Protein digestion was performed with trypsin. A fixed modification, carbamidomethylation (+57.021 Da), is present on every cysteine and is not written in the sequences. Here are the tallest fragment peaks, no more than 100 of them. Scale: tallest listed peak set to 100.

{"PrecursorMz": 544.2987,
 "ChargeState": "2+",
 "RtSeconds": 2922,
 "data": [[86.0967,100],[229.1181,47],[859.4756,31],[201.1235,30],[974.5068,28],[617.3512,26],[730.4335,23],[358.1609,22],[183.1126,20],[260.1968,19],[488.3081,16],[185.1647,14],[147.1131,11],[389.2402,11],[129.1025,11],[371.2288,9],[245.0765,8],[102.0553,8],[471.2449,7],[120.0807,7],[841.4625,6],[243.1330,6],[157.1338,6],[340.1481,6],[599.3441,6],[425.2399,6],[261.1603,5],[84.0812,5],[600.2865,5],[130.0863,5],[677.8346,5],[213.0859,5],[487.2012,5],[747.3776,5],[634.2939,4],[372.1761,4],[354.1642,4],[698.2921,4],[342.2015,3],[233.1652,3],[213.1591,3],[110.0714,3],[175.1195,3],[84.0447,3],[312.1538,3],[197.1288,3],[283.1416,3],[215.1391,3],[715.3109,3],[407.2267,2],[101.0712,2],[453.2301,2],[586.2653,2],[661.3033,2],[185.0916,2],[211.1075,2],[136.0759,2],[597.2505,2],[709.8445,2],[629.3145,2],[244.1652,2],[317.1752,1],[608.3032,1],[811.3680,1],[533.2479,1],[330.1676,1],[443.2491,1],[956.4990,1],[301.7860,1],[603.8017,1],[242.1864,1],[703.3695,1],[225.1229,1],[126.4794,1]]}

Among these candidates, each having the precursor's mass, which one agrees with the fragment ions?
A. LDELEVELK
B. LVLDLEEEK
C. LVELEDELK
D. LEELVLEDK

Final answer: A, LDELEVELK. For the b and y ions, the match counts are 12 for A, 3 for B, 6 for C and 4 for D.

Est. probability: 0.99
Labelled peaks: 84.04 is Imm-E-H2O, 84.08 is Imm-K-NH3, 86.10 is Imm-L/I, 102.06 is Imm-E, 129.10 is y1-H2O, 130.09 is y1-NH3, 147.11 is y1, 201.12 is a2, 211.11 is b2-H2O, 215.14 is int. EL-CO, 225.12 is int. EL-H2O, 229.12 is b2, 242.19 is y2-H2O, 243.13 is int. EL, 245.08 is int. DE, 260.20 is y2, 330.17 is a3, 340.15 is b3-H2O, 342.20 is int. LEV, 354.16 is int. ELE-H2O, 358.16 is b3, 371.23 is y3-H2O, 372.18 is int. ELE, 389.24 is y3, 443.25 is a4, 453.23 is b4-H2O, 471.24 is b4, 487.20 is int. DELE, 488.31 is y4, 599.34 is y5-H2O, 600.29 is b5, 617.35 is y5, 730.43 is y6, 841.46 is y7-H2O, 859.48 is y7, 956.50 is y8-H2O, 974.51 is y8